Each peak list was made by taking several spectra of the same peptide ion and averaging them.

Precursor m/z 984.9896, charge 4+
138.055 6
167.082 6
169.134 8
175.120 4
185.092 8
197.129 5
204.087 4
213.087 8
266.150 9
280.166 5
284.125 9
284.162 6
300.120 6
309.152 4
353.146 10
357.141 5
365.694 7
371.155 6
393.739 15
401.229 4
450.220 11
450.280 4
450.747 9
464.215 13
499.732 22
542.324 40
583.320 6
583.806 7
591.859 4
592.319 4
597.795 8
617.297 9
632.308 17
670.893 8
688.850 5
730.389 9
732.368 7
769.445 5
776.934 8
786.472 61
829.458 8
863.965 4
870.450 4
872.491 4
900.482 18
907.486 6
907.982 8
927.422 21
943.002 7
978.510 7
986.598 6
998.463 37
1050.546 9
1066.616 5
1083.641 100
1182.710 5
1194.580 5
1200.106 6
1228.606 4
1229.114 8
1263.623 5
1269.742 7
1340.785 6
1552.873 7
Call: [iTRAQ4plex]-SRC[Carbamidomethyl]S[Phospho]LVAPVSLSGPSDGSAASSSPDASVPSLPGANK[iTRAQ4plex]R
P(correct): 65%
Other candidates: [iTRAQ4plex]-S[Phospho]RC[Carbamidomethyl]SLVAPVSLSGPSDGSAASSSPDASVPSLPGANK[iTRAQ4plex]R, probability 30%
From protein: Spermatogenesis-associated serine-rich protein 2 (Spats2, Q8K1N4) | Protein positions: 382-418 | Protein's organism: Mus musculus
Peak annotations (best match): 1083.641 -> y9, 786.472 -> y6, 542.324 -> y9++, 998.463 -> b7, 499.732 -> b7++, 927.422 -> b6, 900.482 -> b7-H3PO4, 632.308 -> b10-H2O++, 393.739 -> y6++, 464.215 -> b6++, 450.747 -> b7-H3PO4++, 266.150 -> internal PVS-H2O, 730.389 -> b5-H3PO4, 1050.546 -> y21++, 284.125 -> internal PDA, 617.297 -> b4-H3PO4, 597.795 -> b9++, 670.893 -> y12++, 776.934 -> y14++, 185.092 -> internal PS, 213.087 -> internal PD, 169.134 -> internal PV-CO, 829.458 -> b6-H3PO4, 907.982 -> y17++ iso1, 1229.114 -> y25++ iso1, 732.368 -> b12-H2O++, 365.694 -> b5-H3PO4++, 943.002 -> y18++, 978.510 -> y19++, 1269.742 -> y11, 1552.873 -> y14, 300.120 -> internal PSD, 1340.785 -> y12, 284.162 -> internal PVS, 167.082 -> internal PS-H2O, 371.155 -> internal SPDA, 907.486 -> y17++, 1200.106 -> y24++, 986.598 -> y8, 1194.580 -> b9, 1182.710 -> y10, 357.141 -> internal GPSD, 688.850 -> b11-H2O++, 769.445 -> y6-NH3, 1066.616 -> y9-NH3, 1263.623 -> b10-H2O, 197.129 -> internal PV, 450.280 -> y7++, 1228.606 -> y25++, 863.965 -> y16++, 175.120 -> y1, 592.319 -> b10-H3PO4++, 309.152 -> b4-H3PO4++, 870.450 -> b16-H3PO4++, 591.859 -> y10++

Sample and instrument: Derived from Mus musculus. Fragmented by HCD.